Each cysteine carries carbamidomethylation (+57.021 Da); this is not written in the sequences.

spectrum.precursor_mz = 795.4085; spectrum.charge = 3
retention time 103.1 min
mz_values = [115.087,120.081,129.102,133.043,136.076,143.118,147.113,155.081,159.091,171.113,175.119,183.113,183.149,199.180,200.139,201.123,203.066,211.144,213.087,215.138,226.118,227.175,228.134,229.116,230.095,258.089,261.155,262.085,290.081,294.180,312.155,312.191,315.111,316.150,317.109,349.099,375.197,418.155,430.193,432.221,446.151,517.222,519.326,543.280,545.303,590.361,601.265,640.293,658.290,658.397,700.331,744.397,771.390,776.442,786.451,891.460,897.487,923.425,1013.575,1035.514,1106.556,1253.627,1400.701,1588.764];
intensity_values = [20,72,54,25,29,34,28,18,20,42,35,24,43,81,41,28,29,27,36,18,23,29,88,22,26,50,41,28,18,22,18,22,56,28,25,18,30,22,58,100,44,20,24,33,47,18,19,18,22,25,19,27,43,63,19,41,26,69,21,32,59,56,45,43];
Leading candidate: IIGSGDEVPITCEVQQLLGNNK (almost certain, 99%)
PTMs: only the fixed ones
Elemental formula: C101H170N28O36S
Calculated monoisotopic mass: 2383.2053 Da
Mass error: -0.7 ppm
Share of listed intensity explained: 31%
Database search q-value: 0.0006
Specificity: one end was not made by the enzyme
Order taken from the database: G3-D6, E7-V8, P9-E13, V14-Q15
Identified fragments: y1-H2O = 129.10; imm C(cam) = 133.04; y1 = 147.11; a2 = 199.18; b2 = 227.18; y2 = 261.16; internal-PIT-H2O = 294.18; internal-PIT = 312.19; internal-GSGD = 317.11; y3 = 375.20; y4 = 432.22; b6 = 543.28; y5 = 545.30; internal-PITCE = 601.27; y6 = 658.40; internal-PITCEV = 700.33; b8 = 771.39; y7 = 786.45; y8-NH3 = 897.49; y9 = 1013.58

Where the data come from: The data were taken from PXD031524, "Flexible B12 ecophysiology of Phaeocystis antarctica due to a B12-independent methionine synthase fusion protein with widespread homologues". Sampled organism(s): Phaeocystis antarctica. Proteolysis: trypsin. Which instrument? Q Exactive.